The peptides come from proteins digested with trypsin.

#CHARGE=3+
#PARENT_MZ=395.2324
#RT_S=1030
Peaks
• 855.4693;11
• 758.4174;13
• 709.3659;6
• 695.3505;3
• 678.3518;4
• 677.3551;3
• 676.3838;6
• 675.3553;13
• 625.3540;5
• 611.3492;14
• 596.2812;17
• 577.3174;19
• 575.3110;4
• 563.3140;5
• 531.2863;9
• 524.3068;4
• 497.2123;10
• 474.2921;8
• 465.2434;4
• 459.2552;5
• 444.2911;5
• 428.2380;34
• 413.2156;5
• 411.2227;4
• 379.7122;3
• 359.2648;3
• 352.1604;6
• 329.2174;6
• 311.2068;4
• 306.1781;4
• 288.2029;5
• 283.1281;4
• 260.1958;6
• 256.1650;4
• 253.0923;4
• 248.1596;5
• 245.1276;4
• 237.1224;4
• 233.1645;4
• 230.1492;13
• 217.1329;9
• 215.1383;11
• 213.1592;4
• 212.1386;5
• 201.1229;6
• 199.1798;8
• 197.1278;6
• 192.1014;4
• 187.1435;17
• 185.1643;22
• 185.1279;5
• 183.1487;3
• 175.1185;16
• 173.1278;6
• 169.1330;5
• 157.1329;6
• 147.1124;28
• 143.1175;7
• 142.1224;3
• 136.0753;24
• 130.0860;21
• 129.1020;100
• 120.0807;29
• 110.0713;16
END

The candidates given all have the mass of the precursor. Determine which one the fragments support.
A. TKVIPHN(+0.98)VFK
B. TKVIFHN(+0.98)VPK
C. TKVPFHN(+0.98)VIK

The answer is C, TKVPFHN(+0.98)VIK. b and y ions with a match: 6 for A, 5 for B and 13 for C.

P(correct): 99%
What each peak is:
147.1124 y1+
260.1958 y2+
359.2648 y3+
474.2921 y4+
611.3492 y5+
306.1781 y5++
758.4174 y6+
379.7122 y6++
855.4693 y7+
428.2380 y7++
230.1492 b2+
329.2174 b3+
413.2156 b7++
129.1020 y1-H2O+
130.0860 y1-NH3+
212.1386 b2-H2O+
311.2068 b3-H2O+
352.1604 int(HN(+0.98)V)
465.2434 int(HN(+0.98)VI)
497.2123 int(PFHN(+0.98))
596.2812 int(PFHN(+0.98)V)
709.3659 int(PFHN(+0.98)VI)
110.0713 H immonium
120.0807 F immonium